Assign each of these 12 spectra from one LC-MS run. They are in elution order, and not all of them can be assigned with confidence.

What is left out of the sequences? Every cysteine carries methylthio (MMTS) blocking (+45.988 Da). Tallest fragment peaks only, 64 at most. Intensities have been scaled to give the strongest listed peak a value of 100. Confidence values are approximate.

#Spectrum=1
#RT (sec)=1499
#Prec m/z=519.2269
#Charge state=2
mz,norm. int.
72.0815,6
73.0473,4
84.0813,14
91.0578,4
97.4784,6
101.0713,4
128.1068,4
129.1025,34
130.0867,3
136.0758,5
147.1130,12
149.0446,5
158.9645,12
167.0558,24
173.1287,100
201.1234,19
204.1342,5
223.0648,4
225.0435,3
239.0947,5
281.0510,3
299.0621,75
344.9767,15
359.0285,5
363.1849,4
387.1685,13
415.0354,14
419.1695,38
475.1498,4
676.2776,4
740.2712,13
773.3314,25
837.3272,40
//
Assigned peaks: V immonium 72.08, K-NH3 immonium 84.08, y1-H2O 129.10, y1-NH3 130.09, y1 147.11, a2 173.13, b2 201.12, y3 363.18, y7-CH4SO++ 387.17, y7++ 419.17, internal PDM[+15.9949]D 475.15, y6-CH4SO 676.28, y6 740.27, y7-CH4SO 773.33, y7 837.33
Possible peptides:
#1 TVPDM[+15.9949]DSEK (70%)
#2 something unlisted (30%)

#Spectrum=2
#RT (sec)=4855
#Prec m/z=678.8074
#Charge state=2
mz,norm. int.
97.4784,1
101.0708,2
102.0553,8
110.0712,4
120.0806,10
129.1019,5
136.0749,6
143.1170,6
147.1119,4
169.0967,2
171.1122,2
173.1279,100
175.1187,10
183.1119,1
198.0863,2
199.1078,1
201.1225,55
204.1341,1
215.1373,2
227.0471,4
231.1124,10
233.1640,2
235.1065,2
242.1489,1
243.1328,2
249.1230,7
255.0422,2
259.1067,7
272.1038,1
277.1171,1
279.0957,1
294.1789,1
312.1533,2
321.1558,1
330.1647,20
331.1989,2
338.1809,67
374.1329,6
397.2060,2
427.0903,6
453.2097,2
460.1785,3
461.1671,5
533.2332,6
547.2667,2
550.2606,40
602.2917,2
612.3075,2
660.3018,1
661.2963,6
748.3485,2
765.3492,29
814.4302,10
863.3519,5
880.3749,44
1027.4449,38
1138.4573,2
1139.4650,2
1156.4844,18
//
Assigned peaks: E immonium 102.06, y1-H2O 129.10, y1 147.11, a2 173.13, b2-H2O 183.11, b2 201.12, b3-H2O 312.15, b3 330.16, y6-H2O 765.35, y8 1027.44, y9-H2O 1138.46, y9-NH3 1139.47, y9 1156.48
Possible peptides:
#1 ISEDEKEM[+15.9949]MTK (45%)
#2 ISEDEKEMM[+15.9949]TK (30%)
#3 something unlisted (25%)

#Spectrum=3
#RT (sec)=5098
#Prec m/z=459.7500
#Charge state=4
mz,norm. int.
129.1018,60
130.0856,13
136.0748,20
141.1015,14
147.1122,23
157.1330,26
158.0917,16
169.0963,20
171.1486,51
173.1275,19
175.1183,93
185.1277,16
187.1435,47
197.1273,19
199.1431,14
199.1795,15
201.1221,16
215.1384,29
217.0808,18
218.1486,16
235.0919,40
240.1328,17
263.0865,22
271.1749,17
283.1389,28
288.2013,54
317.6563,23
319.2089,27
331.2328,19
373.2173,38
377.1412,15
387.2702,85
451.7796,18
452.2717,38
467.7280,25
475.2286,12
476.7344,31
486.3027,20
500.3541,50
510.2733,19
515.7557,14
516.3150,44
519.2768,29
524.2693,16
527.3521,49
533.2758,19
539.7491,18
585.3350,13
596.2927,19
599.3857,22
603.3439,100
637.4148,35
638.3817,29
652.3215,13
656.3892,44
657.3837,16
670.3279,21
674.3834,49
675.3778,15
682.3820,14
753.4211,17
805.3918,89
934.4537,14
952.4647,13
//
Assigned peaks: y1-NH3 158.09, y1 175.12, b2-H2O 240.13, y2-NH3 271.17, internal PAN 283.14, y2 288.20, y3 387.27, b8-H2O++ 467.73, b8++ 476.73, y4 516.32, b9-H2O++ 524.27, b4 533.28, y5-H2O 585.34, y5 603.34, b5-H2O 652.32, b5 670.33, y6 674.38, y7-H2O 753.42, b8-H2O 934.45, b8 952.46
Possible peptides:
#1 EKQFHPANLPASEVLR (99%)
Elemental formula: C82H130N24O24; Precursor error: +1.0 ppm; Share of listed intensity explained: 37%; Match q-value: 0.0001

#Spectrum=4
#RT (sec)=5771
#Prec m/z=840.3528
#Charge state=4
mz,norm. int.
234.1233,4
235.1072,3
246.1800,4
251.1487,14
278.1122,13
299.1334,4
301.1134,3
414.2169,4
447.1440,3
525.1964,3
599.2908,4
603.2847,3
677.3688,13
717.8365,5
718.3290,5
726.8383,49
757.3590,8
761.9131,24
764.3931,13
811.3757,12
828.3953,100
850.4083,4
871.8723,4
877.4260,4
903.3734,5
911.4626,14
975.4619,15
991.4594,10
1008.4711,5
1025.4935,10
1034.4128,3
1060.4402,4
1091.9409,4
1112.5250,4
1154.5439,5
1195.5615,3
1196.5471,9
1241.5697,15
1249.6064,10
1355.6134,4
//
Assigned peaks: b4-H2O++ 234.12, internal YA 235.11, b2 251.15, internal YN 278.11, internal NAD 301.11, b3 414.22, b5 599.29, y5 603.28, b7 757.36, b8-NH3 811.38, b8 828.40, y15++ 903.37, y8 975.46, b9 991.46, y17++ 1034.41, y18++ 1091.94, y9 1112.53
Possible peptides:
#1 LHYANTGAYNADFDGDEM[+15.9949]NMHFPQNENAR (50%)
#2 LHYANTGAYNADFDGDEMNM[+15.9949]HFPQNENAR (40%)

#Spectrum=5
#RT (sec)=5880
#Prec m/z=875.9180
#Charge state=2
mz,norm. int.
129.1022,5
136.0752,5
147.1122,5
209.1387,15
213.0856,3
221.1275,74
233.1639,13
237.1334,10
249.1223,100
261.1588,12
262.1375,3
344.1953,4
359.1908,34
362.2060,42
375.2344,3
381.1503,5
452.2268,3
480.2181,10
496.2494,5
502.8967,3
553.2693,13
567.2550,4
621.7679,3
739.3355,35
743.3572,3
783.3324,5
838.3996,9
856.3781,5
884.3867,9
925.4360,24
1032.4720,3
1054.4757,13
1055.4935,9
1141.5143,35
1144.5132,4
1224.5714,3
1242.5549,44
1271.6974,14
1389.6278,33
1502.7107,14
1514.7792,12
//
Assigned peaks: y1-H2O 129.10, y1 147.11, internal PD 213.09, a2 221.13, internal FL-CO 233.16, b2 249.12, internal FL 261.16, y2 262.14, b3-H2O 344.20, y3 359.19, b3 362.21, internal GEGH 381.15, y4 496.25, y5 553.27, y7 739.34, y8 838.40, y9 925.44, y10 1054.48, y11 1141.51, y12 1242.55, y13 1389.63, y14 1502.71
Possible peptides:
#1 TFLFTSESVGEGHPDK (99%)
Elemental formula: C78H115N19O27; Precursor error: +0.3 ppm; Share of listed intensity explained: 81%; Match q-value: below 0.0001

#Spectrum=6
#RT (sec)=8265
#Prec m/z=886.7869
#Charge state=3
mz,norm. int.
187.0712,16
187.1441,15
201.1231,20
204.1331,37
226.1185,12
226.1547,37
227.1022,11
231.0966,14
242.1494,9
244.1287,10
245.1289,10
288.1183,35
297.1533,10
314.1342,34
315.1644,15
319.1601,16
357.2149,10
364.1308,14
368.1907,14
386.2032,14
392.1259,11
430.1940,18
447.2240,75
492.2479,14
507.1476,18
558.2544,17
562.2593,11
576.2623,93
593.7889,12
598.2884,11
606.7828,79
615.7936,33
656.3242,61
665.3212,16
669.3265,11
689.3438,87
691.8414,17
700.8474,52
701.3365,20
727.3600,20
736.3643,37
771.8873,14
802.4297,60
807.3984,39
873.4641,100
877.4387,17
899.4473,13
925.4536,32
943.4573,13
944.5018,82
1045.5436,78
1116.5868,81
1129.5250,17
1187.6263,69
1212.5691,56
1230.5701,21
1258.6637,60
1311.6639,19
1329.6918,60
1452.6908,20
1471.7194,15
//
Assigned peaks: b2 187.07, internal TV 201.12, y2 204.13, internal AAT-H2O 226.12, internal PK 226.15, internal TE 231.10, internal VAA 242.15, internal AAT 244.13, b3 288.12, b6-NH3++ 297.15, internal AAAT 315.16, y3 319.16, internal TAAI 357.21, y4-NH3 430.19, y4 447.22, y5-H2O 558.25, y5 576.26, b12-H2O++ 606.78, b12++ 615.79, b13-H2O++ 656.32, b13++ 665.32, y6 689.34, b14-H2O++ 691.84, b14++ 700.85, b15-H2O++ 727.36, b15++ 736.36, b16++ 771.89, y7 802.43, b17++ 807.40, y8 873.46, b9 899.45, y9 944.50, y10 1045.54, y11 1116.59, b11 1129.53, y12 1187.63, b12-H2O 1212.57, b12 1230.57, y13 1258.66, y14 1329.69, b15 1471.72
Possible peptides:
#1 DATPKPTSTTETVAAAATAAILEQDGK (99%)
Elemental formula: C112H188N30O44; Precursor error: -0.3 ppm; Share of listed intensity explained: 83%; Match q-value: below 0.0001

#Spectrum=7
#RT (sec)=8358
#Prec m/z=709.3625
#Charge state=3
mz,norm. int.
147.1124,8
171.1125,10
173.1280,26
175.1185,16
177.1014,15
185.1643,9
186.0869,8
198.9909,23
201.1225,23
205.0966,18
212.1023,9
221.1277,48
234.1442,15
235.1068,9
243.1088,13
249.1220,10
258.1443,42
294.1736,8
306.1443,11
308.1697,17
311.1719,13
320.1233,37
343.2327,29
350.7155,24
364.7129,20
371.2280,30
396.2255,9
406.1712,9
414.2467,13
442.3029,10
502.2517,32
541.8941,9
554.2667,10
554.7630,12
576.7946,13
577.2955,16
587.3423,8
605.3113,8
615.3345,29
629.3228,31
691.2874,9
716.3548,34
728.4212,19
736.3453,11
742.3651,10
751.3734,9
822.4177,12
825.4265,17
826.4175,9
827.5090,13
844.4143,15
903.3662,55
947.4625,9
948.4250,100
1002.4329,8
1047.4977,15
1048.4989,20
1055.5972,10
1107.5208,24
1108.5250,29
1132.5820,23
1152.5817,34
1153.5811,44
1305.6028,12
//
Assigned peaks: y1 175.12, b4 311.17, y5 629.32, y6 716.35, y7 844.41, y9 1048.50, y12 1305.60
Possible peptides:
#1 AAAPGIQLVAGEGFQSPLEDR (90%)
Elemental formula: C93H148N26O31; Precursor error: -6.9 ppm; Share of listed intensity explained: 11%; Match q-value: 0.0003
Probably co-isolated: TFGAISLSTDYEDSKLHFGPFVPNVASGHSVHK (5+, m/z 709.76): y1 147.11, b2 249.12, b3 306.14, b6 577.30, y8 822.42, y11 1132.58

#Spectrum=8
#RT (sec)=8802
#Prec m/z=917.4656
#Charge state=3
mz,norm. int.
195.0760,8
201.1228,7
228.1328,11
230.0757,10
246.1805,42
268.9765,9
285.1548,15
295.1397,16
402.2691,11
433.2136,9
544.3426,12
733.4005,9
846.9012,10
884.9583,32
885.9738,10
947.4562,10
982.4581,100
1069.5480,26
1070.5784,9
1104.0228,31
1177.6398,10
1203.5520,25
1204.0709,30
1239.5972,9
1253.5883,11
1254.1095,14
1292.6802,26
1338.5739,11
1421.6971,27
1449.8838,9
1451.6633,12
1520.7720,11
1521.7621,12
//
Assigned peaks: internal AGV 228.13, y2 246.18, y4 402.27, b3 433.21, y6 544.34, b13++ 846.90, y16++ 884.96, b8 982.46, b18++ 1104.02, b21++ 1203.55
Possible peptides:
#1 RFEGTIYDYRDYILQSADAAGVVK (90%)
Elemental formula: C124H188N32O39; Precursor error: +1.4 ppm; Share of listed intensity explained: 48%; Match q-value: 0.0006

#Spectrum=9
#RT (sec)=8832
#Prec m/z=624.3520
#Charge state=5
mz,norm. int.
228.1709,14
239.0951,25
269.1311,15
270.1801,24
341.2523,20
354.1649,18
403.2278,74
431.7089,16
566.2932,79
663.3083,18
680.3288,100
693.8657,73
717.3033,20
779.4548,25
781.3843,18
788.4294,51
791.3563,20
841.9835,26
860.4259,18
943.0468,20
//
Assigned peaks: b2 228.17, b3 341.25, y3 403.23, y4 566.29, y5-NH3 663.31, b14++ 779.45, y6 781.38, y7-H2O 860.43
Possible peptides:
#1 VKLVLAAGTWQRPHLIVLDEPTNYLDR (90%)
Elemental formula: C143H229N39O39; Precursor error: +3.2 ppm; Share of listed intensity explained: 39%; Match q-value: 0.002

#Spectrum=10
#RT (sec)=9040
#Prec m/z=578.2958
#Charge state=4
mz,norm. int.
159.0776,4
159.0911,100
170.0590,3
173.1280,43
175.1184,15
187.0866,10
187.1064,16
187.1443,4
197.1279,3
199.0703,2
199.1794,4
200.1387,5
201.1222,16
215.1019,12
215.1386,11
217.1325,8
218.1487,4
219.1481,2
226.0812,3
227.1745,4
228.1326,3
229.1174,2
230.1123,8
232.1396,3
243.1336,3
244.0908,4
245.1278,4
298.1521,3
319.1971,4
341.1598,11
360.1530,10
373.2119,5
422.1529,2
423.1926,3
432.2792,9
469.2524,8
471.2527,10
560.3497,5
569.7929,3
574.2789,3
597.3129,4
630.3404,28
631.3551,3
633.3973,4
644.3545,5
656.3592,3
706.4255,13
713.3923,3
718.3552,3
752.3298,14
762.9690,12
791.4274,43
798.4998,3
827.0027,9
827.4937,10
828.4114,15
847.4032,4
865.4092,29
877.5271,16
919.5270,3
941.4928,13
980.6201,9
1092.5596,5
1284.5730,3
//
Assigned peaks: W immonium 159.09, internal IT-CO 187.14, internal IT-H2O 197.13, y2-H2O 200.14, y2-NH3 201.12, internal IT 215.14, internal PF-CO 217.13, y2 218.15, internal DI 229.12, internal PF 245.13, y3 319.20, internal WPG 341.16, internal PFD 360.15, internal YEE 422.15, y4 432.28, internal PGWK 469.25, y11++ 630.34, b6 752.33, y7 791.43, b7-H2O 847.40, b7 865.41, y8 919.53
Possible peptides:
#1 KMYEEALWPGWKPFDITAK (90%)
Elemental formula: C111H160N24O28S; Precursor error: -0.6 ppm; Share of listed intensity explained: 51%; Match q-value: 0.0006

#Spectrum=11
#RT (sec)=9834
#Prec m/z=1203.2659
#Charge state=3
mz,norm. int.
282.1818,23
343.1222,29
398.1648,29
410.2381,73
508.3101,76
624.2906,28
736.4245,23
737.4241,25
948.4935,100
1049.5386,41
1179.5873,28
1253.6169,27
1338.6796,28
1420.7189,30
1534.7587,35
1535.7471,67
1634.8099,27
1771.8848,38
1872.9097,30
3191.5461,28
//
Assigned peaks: internal PAL 282.18, b4-H2O 343.12, internal PALQ 410.24, y4 508.31, b7-H2O 624.29, y6 736.42, y8 948.49, y9 1049.54, y12 1420.72, y13 1534.76
Possible peptides:
#1 GESSPALQYGISATNFITHVNEIETPDLDTFLK (60%)
#2 something unlisted (40%)

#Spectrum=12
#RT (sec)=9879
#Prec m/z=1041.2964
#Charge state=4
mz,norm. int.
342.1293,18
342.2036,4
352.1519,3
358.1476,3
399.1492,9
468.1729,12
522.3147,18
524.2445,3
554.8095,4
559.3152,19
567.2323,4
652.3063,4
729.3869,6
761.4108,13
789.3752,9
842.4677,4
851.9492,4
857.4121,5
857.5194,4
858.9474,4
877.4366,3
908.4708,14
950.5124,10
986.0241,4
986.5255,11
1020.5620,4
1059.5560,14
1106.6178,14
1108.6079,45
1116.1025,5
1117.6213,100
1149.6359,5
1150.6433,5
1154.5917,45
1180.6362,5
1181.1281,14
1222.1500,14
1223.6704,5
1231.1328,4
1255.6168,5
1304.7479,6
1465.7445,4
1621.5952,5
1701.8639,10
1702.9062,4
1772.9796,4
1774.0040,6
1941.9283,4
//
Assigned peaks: internal PED 342.13, internal PEDG 399.15, b5 524.24, y9++ 559.32, b6 652.31, y13-H2O++ 729.39, b7 789.38, y7 857.52, b17++ 950.51, b18++ 986.02, y8 1020.56, b19++ 1059.56, b20++ 1116.10, y9 1117.62, b21++ 1180.64, b22-H2O++ 1222.15, b22++ 1231.13, b11 1255.62, b13 1465.74, y15 1701.86
Possible peptides:
#1 LASDHQHPQLQPIHILAAFIETPEDGSVPYLQNLIEK (90%)
Elemental formula: C189H293N49O57; Precursor error: +0.7 ppm; Share of listed intensity explained: 48%; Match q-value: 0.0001

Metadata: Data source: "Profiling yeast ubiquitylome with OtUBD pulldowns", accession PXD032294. Sampled organism(s): Saccharomyces cerevisiae. Yeast grown in YPD to mid-log phase and lysed by cryogrinding with NEM. Lysate was native or urea-denatured, then pulled down with OtUBD or control resin and eluted with glycine pH 2.5. Proteins were MMTS-alkylated, trypsin-digested and analysed by LC-MS/MS on a Q Exactive. Protein digestion was performed with trypsin. The measurements were made on Q Exactive.